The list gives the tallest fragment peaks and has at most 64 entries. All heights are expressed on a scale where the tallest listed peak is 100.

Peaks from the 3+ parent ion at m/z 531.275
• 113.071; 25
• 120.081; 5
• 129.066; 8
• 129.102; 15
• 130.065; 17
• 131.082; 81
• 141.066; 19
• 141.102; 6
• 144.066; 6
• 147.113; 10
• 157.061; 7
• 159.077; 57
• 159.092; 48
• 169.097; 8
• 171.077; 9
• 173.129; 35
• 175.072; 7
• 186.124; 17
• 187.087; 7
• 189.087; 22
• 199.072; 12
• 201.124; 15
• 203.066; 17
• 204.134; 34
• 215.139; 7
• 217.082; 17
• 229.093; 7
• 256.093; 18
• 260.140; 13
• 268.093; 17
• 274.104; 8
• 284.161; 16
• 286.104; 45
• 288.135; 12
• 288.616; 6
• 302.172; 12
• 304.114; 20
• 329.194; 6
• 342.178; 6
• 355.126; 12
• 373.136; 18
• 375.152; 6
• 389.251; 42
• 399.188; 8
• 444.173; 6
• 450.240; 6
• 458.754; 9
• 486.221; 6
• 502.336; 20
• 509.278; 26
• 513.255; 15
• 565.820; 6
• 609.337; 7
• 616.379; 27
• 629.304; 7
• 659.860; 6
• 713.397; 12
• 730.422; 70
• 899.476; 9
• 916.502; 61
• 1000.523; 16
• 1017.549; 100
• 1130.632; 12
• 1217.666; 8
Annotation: 147.113 y1+, 204.134 y2+, 389.251 y3+, 502.336 y4+, 616.379 y5+, 730.422 y6+, 916.502 y7+, 458.754 y7++, 1017.549 y8+, 509.278 y8++, 1130.632 y9+, 565.820 y9++, 1217.666 y10+, 609.337 y10++, 659.860 y11++, 159.077 b2+, 274.104 b3+, 375.152 b4+, 129.102 y1-H2O+, 186.124 y2-H2O+, 713.397 y6-NH3+, 899.476 y7-NH3+, 450.240 y7-NH3++, 1000.523 y8-NH3+, 141.066 b2-H2O+, 256.093 b3-H2O+, 444.173 b5-H2O+, 131.082 a2+, 171.077 int TS-H2O, 173.129 int SI-CO, 175.072 int SD-CO, 189.087 int TS, 199.072 int DT-H2O, 201.124 int SI, 203.066 int SD, 215.139 int IT, 217.082 int DT, 229.093 int NN, 260.140 int TW-CO, 284.161 int TSI-H2O, 286.104 int SDT-H2O, 288.135 int TW, 302.172 int TSI, 304.114 int SDT, 342.178 int NNL, 159.092 imm W
First choice: ASDTSITWNNLK[+57.0215]GK
Confidence: very likely, 90%
Modifications: carbamidomethylation on K12; Order not shown by the fragments: A1-S2

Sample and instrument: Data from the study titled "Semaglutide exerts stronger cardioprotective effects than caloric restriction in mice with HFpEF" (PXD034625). Source species: Mus musculus. Recorded for this sample: material: blood plasma. Digest: trypsin. Fragmentation = HCD.